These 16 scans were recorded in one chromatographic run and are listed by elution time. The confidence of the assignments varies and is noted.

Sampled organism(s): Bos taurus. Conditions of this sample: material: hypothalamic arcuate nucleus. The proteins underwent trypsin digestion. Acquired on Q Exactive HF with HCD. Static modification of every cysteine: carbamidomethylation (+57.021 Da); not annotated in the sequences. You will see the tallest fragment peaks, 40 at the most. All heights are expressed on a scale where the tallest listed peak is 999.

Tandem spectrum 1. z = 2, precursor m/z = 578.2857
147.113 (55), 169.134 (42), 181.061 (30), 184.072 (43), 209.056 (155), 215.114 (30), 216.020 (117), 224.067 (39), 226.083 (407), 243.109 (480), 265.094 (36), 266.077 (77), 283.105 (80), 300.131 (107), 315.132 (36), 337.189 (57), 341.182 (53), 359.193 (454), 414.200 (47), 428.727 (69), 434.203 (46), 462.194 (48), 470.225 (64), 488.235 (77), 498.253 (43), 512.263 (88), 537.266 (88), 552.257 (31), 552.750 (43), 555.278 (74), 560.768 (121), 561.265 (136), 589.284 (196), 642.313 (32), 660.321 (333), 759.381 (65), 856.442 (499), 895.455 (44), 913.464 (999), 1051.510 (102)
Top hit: NQGPVATEPDK
Match confidence: 99%
Runners-up: none found
Mods: none | Error: +0.1 ppm | Explained intensity: 74% | Bonds covered: 7 of 10 | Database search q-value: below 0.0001 | Protein's organism: Bos taurus | Residues the ladder does not order: N1-Q2, P4-V5, P9-D10
Fragment annotation: 147.113 = y1 | 215.114 = a2 | 226.083 = b2-NH3 | 243.109 = b2 | 283.105 = b3-NH3 | 300.131 = b3 | 341.182 = y3-H2O | 359.193 = y3 | 428.727 = y8++ | 470.225 = y4-H2O | 488.235 = y4 | 498.253 = internal PVATE | 512.263 = y10-H2O++ | 589.284 = y5 | 642.313 = y6-H2O | 660.321 = y6 | 856.442 = y8 | 895.455 = y9-H2O | 913.464 = y9

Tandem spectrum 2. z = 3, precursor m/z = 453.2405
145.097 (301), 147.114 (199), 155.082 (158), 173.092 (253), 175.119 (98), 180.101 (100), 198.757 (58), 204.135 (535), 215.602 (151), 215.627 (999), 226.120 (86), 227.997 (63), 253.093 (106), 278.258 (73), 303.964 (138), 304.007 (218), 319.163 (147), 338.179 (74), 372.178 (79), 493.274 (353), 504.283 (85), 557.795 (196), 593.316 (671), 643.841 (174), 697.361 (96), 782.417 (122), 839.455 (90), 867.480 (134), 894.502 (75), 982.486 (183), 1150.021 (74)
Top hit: ATAETRAPAAVDGK
Match confidence: 99%
Runners-up: none found
Mods: none | Error: -0.1 ppm | Explained intensity: 53% | Bonds covered: 7 of 13 | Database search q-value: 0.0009 | Protein's organism: Bos taurus | Residues the ladder does not order: T5-V11
Fragment annotation: 145.097 = a2 | 147.114 = y1 | 155.082 = b2-H2O | 173.092 = b2 | 204.135 = y2 | 226.120 = b3-H2O | 319.163 = y3 | 493.274 = y10++ | 557.795 = y11++ | 593.316 = y12++ | 643.841 = y13++ | 867.480 = y9-NH3

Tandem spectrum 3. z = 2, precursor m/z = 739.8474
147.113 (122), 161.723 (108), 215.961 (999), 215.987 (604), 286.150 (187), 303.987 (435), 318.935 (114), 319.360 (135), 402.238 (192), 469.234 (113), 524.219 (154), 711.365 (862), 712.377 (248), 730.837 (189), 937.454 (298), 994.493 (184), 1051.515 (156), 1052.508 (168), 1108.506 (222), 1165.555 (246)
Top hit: GAGGAGGGGPEPPDTGPK
Match confidence: 90%
Runners-up: none found
Mods: none | Error: +0.3 ppm | Explained intensity: 48% | Bonds covered: 8 of 17 | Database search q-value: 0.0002 | Protein's organism: Bos taurus | Residues the ladder does not order: G1-A5, P10-E11, P12-D14, T15-P17
Fragment annotation: 147.113 = y1 | 402.238 = y4 | 469.234 = y9++ | 524.219 = b9-H2O | 711.365 = y7 | 730.837 = precursor-H2O++ | 937.454 = y9 | 994.493 = y10 | 1051.515 = y11 | 1108.506 = y12 | 1165.555 = y13

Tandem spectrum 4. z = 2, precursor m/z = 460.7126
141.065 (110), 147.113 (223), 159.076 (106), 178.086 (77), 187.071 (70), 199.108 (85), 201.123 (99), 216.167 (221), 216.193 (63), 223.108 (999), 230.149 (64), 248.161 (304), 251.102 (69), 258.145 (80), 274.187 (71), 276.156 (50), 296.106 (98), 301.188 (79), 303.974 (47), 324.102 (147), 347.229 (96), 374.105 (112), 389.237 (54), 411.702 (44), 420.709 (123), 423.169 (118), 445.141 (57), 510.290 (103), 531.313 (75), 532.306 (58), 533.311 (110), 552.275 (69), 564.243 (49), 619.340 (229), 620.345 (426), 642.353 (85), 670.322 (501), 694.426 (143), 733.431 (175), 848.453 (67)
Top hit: SYCYVTK
Match confidence: 99%
Runners-up: none found
Mods: only the fixed ones | Error: -0.3 ppm | Explained intensity: 49% | Bonds covered: 5 of 6 | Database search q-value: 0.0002 | Protein's organism: Bos taurus | Residues the ladder does not order: S1-Y2
Fragment annotation: 147.113 = y1 | 201.123 = internal VT | 223.108 = a2 | 230.149 = y2-H2O | 248.161 = y2 | 251.102 = b2 | 296.106 = internal YC-CO | 324.102 = internal YC | 347.229 = y3 | 423.169 = internal CYV | 510.290 = y4 | 670.322 = y5

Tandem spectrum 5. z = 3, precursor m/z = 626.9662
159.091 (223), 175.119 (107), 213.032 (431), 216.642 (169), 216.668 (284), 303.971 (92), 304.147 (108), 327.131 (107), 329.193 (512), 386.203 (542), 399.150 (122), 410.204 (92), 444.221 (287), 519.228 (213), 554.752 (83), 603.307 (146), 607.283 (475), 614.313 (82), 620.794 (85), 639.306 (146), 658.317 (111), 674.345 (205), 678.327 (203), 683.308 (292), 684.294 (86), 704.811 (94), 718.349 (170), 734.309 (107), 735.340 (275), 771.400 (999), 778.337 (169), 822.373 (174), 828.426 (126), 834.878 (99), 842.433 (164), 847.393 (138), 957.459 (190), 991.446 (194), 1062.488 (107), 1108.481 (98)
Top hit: LQAEVTENGENFSVGER
Match confidence: 60%
Runners-up: none found
Fragment annotation: 175.119 = y1 | 554.752 = y10++ | 771.400 = b7 | 1108.481 = y10

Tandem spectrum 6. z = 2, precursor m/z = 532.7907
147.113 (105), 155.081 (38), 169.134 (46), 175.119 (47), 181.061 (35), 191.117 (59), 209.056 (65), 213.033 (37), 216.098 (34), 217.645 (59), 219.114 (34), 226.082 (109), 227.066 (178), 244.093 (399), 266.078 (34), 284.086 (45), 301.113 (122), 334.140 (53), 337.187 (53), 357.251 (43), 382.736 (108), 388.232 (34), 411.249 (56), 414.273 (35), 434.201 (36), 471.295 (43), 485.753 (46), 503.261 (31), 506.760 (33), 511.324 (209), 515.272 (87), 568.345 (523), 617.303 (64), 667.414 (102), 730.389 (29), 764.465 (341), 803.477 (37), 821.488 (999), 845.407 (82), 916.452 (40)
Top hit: DQGPVGPGPLK
Match confidence: 99%
Runners-up: none found
Mods: none | Error: +0.6 ppm | Explained intensity: 76% | Bonds covered: 8 of 10 | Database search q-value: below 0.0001 | Protein's organism: Bos taurus | Residues the ladder does not order: D1-Q2, P9-L10
Fragment annotation: 147.113 = y1 | 155.081 = internal GP | 216.098 = a2 | 226.082 = b2-H2O | 227.066 = b2-NH3 | 244.093 = b2 | 284.086 = b3-NH3 | 301.113 = b3 | 357.251 = y3 | 382.736 = y8++ | 411.249 = y9++ | 414.273 = y4 | 511.324 = y5 | 568.345 = y6 | 667.414 = y7 | 764.465 = y8 | 821.488 = y9

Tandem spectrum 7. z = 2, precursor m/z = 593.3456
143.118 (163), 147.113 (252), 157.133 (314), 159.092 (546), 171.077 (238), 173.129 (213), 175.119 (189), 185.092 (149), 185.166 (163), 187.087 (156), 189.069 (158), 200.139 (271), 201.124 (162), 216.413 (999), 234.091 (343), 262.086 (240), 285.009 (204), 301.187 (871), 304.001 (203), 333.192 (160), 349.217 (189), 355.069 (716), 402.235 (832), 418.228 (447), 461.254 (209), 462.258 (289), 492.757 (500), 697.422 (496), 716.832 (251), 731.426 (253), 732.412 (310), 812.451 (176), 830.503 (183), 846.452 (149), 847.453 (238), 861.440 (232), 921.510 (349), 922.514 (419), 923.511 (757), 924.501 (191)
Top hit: NLQVTIVPSSK
Match confidence: 90%
Runners-up: none found
Mods: none | Error: +0.1 ppm | Explained intensity: 11% | Bonds covered: 4 of 10 | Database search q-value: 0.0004 | Protein's organism: Bos taurus | Residues the ladder does not order: N1-Q3, T5-V7, P8-S10
Fragment annotation: 147.113 = y1 | 200.139 = a2 | 418.228 = y4 | 731.426 = y7 | 830.503 = y8

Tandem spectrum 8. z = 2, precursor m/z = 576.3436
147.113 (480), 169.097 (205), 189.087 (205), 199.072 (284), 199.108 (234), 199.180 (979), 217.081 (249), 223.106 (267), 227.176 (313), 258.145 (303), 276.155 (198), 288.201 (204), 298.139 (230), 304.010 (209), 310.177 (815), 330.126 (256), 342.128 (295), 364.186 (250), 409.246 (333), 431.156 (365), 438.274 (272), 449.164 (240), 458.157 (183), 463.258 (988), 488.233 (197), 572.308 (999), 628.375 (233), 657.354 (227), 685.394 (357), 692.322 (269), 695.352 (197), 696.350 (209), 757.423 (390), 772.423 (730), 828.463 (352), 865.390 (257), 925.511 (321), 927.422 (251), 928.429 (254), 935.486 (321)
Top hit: LLPAEATPLAR
Match confidence: 90%
Runners-up: none found
Mods: none | Error: +1.4 ppm | Explained intensity: 27% | Bonds covered: 4 of 10 | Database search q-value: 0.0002 | Protein's organism: Bos taurus | Residues the ladder does not order: A6-R11
Fragment annotation: 199.180 = a2 | 227.176 = b2 | 298.139 = internal PAE | 463.258 = y9++ | 628.375 = y6 | 757.423 = y7 | 828.463 = y8 | 925.511 = y9
Looks chimeric with: ESYSIYVYK, 2+, precursor 576.29. Ions: 147.113 = y1 | 217.081 = b2 | 310.177 = y2 | 409.246 = y3 | 572.308 = y4 | 685.394 = y5 | 772.423 = y6 | 935.486 = y7

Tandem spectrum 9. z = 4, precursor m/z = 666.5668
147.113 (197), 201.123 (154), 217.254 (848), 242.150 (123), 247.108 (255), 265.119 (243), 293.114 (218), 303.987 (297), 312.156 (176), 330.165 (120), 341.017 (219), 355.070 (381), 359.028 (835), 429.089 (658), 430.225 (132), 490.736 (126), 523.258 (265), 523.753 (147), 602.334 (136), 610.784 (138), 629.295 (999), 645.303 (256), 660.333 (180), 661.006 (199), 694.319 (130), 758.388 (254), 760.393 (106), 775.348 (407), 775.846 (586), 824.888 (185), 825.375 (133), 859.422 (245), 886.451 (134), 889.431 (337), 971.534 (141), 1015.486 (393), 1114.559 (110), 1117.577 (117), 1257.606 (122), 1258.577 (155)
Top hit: KLNECLQEVYEPDWPGRDEASK
Match confidence: 90%
Runners-up: none found
Mods: only the fixed ones | Error: +1.8 ppm | Explained intensity: 39% | Bonds covered: 9 of 21 | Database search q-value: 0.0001 | Protein's organism: Bos taurus | Residues the ladder does not order: K1-C5, Y10-E11, P12-D13, P15-S21
Fragment annotation: 147.113 = y1 | 430.225 = y8++ | 523.258 = y9++ | 629.295 = y11++ | 645.303 = b5 | 758.388 = b6 | 775.348 = y13++ | 775.846 = y13++ M+1 | 824.888 = y14++ | 859.422 = y8 | 886.451 = b7 | 1015.486 = b8 | 1114.559 = b9 | 1257.606 = y11

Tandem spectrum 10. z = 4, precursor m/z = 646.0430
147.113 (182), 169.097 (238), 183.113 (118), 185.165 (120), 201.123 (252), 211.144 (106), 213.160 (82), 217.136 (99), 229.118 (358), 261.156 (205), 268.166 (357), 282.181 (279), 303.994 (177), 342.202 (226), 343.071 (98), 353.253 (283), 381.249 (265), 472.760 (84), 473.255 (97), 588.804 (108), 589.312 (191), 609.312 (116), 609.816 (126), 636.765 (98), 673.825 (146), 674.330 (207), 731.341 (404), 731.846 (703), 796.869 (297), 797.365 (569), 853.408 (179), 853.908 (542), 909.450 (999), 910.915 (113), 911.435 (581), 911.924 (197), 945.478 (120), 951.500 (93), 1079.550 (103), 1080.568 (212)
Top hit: FGDVHTDSFEAEETAIQDHSAFK
Match confidence: 60%
Runners-up: none found
Fragment annotation: 147.113 = y1 | 183.113 = y3++ | 589.312 = y5 | 945.478 = y8

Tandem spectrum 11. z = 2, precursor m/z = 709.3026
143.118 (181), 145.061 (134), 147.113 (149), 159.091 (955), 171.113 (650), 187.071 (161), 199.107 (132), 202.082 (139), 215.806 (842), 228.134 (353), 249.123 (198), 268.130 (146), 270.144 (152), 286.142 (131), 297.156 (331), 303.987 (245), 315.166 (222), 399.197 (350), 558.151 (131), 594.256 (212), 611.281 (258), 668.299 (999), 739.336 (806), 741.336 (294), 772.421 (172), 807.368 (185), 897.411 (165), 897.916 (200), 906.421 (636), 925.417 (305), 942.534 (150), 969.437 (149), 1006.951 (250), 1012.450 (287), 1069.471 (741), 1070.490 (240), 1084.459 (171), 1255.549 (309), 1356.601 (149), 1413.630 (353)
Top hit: GEFDDLFCESAK
Match confidence: 90%
Runners-up: none found
Mods: only the fixed ones | Error: +2.7 ppm | Explained intensity: 7% | Bonds covered: 5 of 11 | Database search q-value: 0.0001 | Protein's organism: Bos taurus | Residues the ladder does not order: G1-E2, D5-F7, C8-A11
Fragment annotation: 147.113 = y1 | 187.071 = b2 | 594.256 = y5 | 969.437 = y8 | 1084.459 = y9

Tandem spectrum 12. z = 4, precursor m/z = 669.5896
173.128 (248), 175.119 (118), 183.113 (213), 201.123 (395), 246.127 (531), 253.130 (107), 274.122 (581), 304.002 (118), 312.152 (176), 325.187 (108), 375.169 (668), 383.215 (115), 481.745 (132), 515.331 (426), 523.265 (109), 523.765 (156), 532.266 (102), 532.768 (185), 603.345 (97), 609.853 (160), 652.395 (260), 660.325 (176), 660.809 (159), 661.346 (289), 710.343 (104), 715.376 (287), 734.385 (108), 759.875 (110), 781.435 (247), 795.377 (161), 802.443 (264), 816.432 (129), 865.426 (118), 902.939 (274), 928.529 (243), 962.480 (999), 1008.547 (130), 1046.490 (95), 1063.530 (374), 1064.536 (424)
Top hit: EVTSDPSRTPEEEPLNLEGLVAHR
Match confidence: 90%
Runners-up: none found
Mods: none | Error: +3.5 ppm | Explained intensity: 18% | Bonds covered: 6 of 23 | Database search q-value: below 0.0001 | Protein's organism: Bos taurus | Residues the ladder does not order: E1-D5, P6-E13, P14-L17, G19-V21, A22-H23
Fragment annotation: 175.119 = y1 | 201.123 = a2 | 312.152 = b3-H2O | 383.215 = y3 | 609.853 = y11++ | 652.395 = y6 | 715.376 = y19+++ | 781.435 = y7
Looks chimeric with: CLTPMMSEVIR, 2+, precursor 668.83. Ions: 274.122 = b2 | 375.169 = b3 | 603.345 = y5 | 734.385 = y6 | 865.426 = y7 | 962.480 = y8 | 1063.530 = y9

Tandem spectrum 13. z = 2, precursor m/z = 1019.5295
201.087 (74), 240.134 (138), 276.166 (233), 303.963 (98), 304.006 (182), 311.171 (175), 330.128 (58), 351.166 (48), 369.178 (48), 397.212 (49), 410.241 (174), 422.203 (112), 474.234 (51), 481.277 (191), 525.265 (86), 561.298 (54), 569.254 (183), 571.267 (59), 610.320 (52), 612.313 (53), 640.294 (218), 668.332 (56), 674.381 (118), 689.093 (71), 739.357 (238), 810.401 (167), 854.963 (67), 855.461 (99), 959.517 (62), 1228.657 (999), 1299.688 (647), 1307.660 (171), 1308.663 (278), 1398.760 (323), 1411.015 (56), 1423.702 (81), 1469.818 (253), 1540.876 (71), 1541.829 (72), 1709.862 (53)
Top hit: AEEPAAAVAPATGLDLGLDTR
Match confidence: 99%
Runners-up: none found
Mods: none | Error: +3.2 ppm | Explained intensity: 73% | Bonds covered: 10 of 20 | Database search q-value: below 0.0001 | Protein's organism: Bos taurus | Residues the ladder does not order: A1-E2, P4-A6, P10-T12, G13-D15, G17-D19, T20-R21
Fragment annotation: 201.087 = b2 | 240.134 = internal PAA | 276.166 = y2 | 311.171 = internal PAAA | 330.128 = b3 | 369.178 = internal EPAA | 410.241 = internal PAAAV | 481.277 = internal PAAAVA | 561.298 = y5 | 569.254 = b6 | 640.294 = b7 | 674.381 = y6 | 739.357 = b8 | 810.401 = b9 | 854.963 = y18++ | 855.461 = y18++ M+1 | 959.517 = y9 | 1228.657 = y12 | 1299.688 = y13 | 1398.760 = y14 | 1469.818 = y15

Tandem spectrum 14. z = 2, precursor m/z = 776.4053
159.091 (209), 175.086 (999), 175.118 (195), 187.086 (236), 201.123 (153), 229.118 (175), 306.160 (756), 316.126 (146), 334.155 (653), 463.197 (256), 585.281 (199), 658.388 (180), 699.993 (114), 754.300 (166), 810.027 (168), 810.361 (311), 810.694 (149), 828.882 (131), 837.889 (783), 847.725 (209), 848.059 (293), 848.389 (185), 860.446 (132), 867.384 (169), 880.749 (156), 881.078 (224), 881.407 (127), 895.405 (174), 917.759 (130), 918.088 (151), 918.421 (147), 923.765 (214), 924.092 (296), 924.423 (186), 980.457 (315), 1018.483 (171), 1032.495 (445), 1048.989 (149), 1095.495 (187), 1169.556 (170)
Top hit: QLLEVELYPEYR
Match confidence: 30%
Runners-up: QILEVELYPEYR - 30%
Fragment annotation, assuming the first: 175.118 = y1
Looks chimeric with: FWEVISDEHGIDPTGSYHGDSDLQLER, 4+, precursor 776.36. Ions: 334.155 = b2 | 463.197 = b3 | 658.388 = y5 | 860.446 = y7 | 1032.495 = y9 | 1169.556 = y10

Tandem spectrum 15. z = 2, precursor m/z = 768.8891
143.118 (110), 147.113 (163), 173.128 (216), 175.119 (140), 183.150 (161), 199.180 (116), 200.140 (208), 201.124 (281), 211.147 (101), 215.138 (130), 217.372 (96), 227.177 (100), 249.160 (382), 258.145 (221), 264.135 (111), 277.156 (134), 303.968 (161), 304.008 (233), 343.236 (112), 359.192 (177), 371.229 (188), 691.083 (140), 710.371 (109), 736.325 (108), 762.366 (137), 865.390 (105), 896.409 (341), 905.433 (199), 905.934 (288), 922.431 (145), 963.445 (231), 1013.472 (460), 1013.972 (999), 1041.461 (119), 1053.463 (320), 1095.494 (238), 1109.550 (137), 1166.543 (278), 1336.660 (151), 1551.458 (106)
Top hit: SLGIIMGYIDDPDK
Match confidence: 90%
Runners-up: none found
Mods: none | Error: +6.2 ppm | Explained intensity: 29% | Bonds covered: 8 of 13 | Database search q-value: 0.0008 | Protein's organism: Bos taurus | Residues the ladder does not order: S1-L2, Y8-D11, P12-D13
Fragment annotation: 147.113 = y1 | 173.128 = a2 | 201.124 = b2 | 258.145 = b3 | 343.236 = a4 | 359.192 = y3 | 371.229 = b4 | 865.390 = y7 | 922.431 = y8 | 1053.463 = y9 | 1166.543 = y10 | 1336.660 = y12

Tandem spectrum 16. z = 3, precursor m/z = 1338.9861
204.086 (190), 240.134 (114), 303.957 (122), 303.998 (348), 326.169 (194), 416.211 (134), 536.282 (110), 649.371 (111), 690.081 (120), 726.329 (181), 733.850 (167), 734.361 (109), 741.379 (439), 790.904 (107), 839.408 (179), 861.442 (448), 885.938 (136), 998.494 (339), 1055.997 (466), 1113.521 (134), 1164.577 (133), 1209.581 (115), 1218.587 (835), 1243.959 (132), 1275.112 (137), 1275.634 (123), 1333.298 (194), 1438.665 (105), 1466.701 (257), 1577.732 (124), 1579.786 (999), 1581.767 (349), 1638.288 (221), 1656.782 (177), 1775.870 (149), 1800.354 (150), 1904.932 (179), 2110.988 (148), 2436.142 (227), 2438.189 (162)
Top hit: TGEKPVEPEQELEIPVEPEDISEVDLDHPDLFQNK
Match confidence: 90%
Runners-up: none found
Mods: none | Error: +2.4 ppm | Explained intensity: 71% | Bonds covered: 12 of 34 | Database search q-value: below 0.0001 | Protein's organism: Bos taurus | Residues the ladder does not order: T1-K4, P5-E7, P8-E13, P15-V16, P18-I21, S22-L26, P29-D30, F32-K35
Fragment annotation: 326.169 = internal PVE | 416.211 = b4 | 536.282 = y4 | 649.371 = y5 | 726.329 = internal PEQELE | 733.850 = b13++ | 741.379 = b7 | 861.442 = y7 | 998.494 = y8 | 1055.997 = y18++ | 1113.521 = y9 | 1209.581 = y10-NH3 | 1218.587 = y21++ | 1275.112 = y22++ | 1333.298 = precursor-NH3+++ | 1466.701 = b13 | 1577.732 = b28++ | 1579.786 = b14 | 1656.782 = y14 | 1775.870 = b16 | 1800.354 = y31++ | 1904.932 = b17 | 2110.988 = y18 | 2436.142 = y21